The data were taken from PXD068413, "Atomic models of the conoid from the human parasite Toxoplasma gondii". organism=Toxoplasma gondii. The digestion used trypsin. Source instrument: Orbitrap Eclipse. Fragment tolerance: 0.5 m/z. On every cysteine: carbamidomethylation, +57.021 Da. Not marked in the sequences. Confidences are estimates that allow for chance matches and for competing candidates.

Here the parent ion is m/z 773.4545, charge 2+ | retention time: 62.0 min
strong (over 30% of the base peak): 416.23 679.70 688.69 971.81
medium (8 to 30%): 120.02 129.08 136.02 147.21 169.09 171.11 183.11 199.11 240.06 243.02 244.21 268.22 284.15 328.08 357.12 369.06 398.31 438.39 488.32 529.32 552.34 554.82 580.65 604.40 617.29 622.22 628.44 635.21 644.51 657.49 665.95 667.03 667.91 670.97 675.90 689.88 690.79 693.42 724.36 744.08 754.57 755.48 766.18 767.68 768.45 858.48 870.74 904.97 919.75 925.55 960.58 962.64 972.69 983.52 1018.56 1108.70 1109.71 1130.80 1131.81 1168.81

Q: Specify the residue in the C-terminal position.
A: Lysine (K)

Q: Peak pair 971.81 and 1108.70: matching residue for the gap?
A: A difference of 136.89 is observed; it matches histidine (H), residue mass 137.06.

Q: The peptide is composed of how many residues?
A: Its length is 15 residues.

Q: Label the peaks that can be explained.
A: y1 +K = 147.21 | y4 +PTA = 416.23 | y5 +I = 529.32 | y6 +V = 628.44 | y8 +EI = 870.74 | y9 +T = 971.81 | y10 +H = 1108.70 | y11 2+ +V = 604.40 | y13 2+ +PA = 688.69 | b2 +GL = 171.11 | b3 +P = 268.22 | b5 +AV = 438.39 | b11 = 1130.80 | y1-H2O = 129.08 | y4-H2O = 398.31 | y13-H2O 2+ = 679.70 | y9 13C = 972.69 | b11 13C = 1131.81

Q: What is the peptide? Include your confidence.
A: GLPAVHTEIVIPTAK (99%)

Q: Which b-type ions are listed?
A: b2, b3, b5 and b11.

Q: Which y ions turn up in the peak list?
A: y1, y4, y5, y6, y8, y9, y10, y11 and y13.

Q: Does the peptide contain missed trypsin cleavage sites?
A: Zero missed sites.